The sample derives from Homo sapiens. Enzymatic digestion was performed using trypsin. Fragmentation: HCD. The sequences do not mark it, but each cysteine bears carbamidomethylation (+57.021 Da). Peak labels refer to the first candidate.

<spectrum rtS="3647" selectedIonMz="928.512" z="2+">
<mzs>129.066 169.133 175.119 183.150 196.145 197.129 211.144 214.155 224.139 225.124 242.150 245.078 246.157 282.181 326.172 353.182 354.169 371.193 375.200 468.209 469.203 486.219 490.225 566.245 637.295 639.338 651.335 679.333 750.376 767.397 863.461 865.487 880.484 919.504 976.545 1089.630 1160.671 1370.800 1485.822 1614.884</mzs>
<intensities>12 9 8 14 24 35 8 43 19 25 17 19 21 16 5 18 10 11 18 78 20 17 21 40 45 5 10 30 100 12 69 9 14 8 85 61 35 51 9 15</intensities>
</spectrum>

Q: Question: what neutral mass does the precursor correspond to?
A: In daltons, 1855.009, from (m/z − 1.00728) × 2.

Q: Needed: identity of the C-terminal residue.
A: R, that is, arginine.

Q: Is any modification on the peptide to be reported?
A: No modifications to list.

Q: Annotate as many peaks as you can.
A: 175.12 y1; 183.15 int(PL-CO); 211.14 int(PL); 214.16 a2; 224.14 b2-H2O; 225.12 b2-NH3; 242.15 b2; 245.08 int(ED); 246.16 y2; 282.18 int(PLA); 326.17 int(DPL); 353.18 b3-H2O; 354.17 b3-NH3; 371.19 b3; 375.20 y3; 468.21 b4-H2O; 486.22 b4; 490.23 y4; 566.25 b5-NH3; 637.30 y5; 679.33 b6-NH3; 750.38 y6; 767.40 b7; 863.46 y7; 880.48 b8; 919.50 precursor-H2O 2+; 976.55 y8; 1089.63 y9; 1160.67 y10; 1370.80 y12; 1485.82 y13; 1614.88 y14

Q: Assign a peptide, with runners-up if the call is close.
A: QIEDPLAILILFDEAR
Reliability: 99%

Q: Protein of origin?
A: Krev interaction trapped protein 1 (KRIT1, O00522), residues 521 to 536.

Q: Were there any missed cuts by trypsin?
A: Missed sites: 0.